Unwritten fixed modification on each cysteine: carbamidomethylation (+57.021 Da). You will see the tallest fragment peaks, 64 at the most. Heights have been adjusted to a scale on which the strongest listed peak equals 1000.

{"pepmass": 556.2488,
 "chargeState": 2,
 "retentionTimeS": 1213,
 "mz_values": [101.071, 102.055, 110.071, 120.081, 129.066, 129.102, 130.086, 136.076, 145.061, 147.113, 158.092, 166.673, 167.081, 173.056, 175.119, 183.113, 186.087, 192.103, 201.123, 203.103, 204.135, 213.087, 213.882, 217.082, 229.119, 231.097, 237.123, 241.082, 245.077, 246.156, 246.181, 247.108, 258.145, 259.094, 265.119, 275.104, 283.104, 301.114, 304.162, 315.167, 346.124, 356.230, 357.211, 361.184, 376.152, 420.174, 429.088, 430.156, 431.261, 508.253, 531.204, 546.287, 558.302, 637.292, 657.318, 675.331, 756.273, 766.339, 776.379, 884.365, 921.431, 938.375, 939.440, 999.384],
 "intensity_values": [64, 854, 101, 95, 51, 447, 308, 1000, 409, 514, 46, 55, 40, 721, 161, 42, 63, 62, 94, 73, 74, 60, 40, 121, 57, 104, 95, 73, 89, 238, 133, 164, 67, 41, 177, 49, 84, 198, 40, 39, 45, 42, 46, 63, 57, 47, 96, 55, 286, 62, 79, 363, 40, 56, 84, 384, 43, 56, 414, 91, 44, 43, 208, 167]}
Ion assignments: 101.071 = immonium Q, 102.055 = immonium E, 129.102 = y1-H2O, 130.086 = y1-NH3, 136.076 = immonium Y, 145.061 = a1, 147.113 = y1, 158.092 = internal-GQ-CO, 173.056 = b1, 186.087 = internal-GQ, 203.103 = internal-TE-CO, 213.087 = internal-TE-H2O, 217.082 = internal-ED-CO, 231.097 = internal-TE, 237.123 = internal-YT-CO, 245.077 = internal-ED, 246.181 = y2, 247.108 = internal-YT-H2O, 265.119 = internal-YT, 301.114 = internal-DGQ, 346.124 = internal-TED, 356.230 = y3-H2O, 357.211 = y3-NH3, 430.156 = internal-EDGQ, 431.261 = y4, 546.287 = y5, 657.318 = y6-H2O, 675.331 = y6, 776.379 = y7, 921.431 = y8-H2O, 939.440 = y8
Interpretation: (carb)-EYTEDGQVK (confidence 99%)
Theoretical neutral mass: 1110.4829 Da
Share of listed intensity explained: 76%
Backbone bonds with an ion: 7 of 8
Protein match: Transmembrane protein 43 (TMEM43, Q9BTV4)
Organism: Homo sapiens
Measured neutral mass: 1110.483 Da

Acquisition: Biological source: Homo sapiens. Sample conditions: clinical group: histologically normal; time: adult; material: adrenal gland; extract: basic reversed-phase peptide fractionation; method: basic reversed-phase fractionation, LTQ Orbitrap Velos; fraction: 08. Protease: trypsin. The fragments were produced by HCD.